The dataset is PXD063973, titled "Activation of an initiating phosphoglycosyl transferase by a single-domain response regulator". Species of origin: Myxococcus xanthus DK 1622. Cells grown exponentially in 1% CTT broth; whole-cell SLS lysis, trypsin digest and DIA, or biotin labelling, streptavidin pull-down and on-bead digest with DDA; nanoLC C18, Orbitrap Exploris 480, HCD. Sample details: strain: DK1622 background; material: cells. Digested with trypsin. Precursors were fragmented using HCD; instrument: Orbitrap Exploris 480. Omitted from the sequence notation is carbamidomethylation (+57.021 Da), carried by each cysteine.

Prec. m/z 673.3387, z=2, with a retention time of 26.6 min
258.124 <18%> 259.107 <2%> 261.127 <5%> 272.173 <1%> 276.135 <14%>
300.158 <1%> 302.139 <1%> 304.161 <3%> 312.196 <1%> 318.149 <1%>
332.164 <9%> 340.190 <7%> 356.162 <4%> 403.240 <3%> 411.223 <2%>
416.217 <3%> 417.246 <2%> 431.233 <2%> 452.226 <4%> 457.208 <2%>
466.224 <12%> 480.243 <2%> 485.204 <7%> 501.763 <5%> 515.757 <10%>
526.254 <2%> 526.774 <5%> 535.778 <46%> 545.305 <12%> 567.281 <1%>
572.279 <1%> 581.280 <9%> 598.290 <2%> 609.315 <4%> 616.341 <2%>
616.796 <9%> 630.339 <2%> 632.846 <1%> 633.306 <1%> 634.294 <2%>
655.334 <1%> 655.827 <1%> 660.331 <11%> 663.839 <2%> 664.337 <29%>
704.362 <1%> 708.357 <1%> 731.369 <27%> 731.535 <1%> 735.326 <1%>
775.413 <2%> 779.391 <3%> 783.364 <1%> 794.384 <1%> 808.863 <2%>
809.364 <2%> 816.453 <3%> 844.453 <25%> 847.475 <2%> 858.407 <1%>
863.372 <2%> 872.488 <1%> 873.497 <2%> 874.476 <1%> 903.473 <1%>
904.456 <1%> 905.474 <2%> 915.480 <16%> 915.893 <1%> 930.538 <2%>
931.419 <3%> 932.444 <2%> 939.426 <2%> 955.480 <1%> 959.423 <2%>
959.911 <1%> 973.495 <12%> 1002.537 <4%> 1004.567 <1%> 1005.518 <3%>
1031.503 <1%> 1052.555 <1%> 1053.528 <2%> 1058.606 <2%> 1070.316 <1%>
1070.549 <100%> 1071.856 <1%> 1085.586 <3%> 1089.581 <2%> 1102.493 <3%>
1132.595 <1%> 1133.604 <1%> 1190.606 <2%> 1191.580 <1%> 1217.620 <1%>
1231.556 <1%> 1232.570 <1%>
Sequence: QFPELADQLER (very high, 99%)
Mods: none
Molecular formula: C59H92N16O20
Theoretical neutral mass: 1344.6674 Da
Cleavages seen: 9 of 10
Source protein: Transketolase (tkt, Q1CVV7)
Location: 336-346
Peak labels:
* 258.124 = b2-H2O
* 259.107 = b2-NH3
* 276.135 = b2
* 300.158 = internal LAD
* 304.161 = y2
* 356.162 = b3-NH3
* 411.223 = internal PELA
* 417.246 = y3
* 485.204 = b4-NH3
* 526.254 = internal PELAD
* 526.774 = y9-H2O++
* 535.778 = y9++
* 545.305 = y4
* 598.290 = b5-NH3
* 609.315 = y10++
* 660.331 = y5
* 664.337 = parent-H2O++
* 731.369 = y6
* 783.364 = b7-H2O
* 844.453 = y7
* 955.480 = y8-H2O
* 973.495 = y8
* 1053.528 = y9-NH3
* 1070.549 = y9
* 1217.620 = y10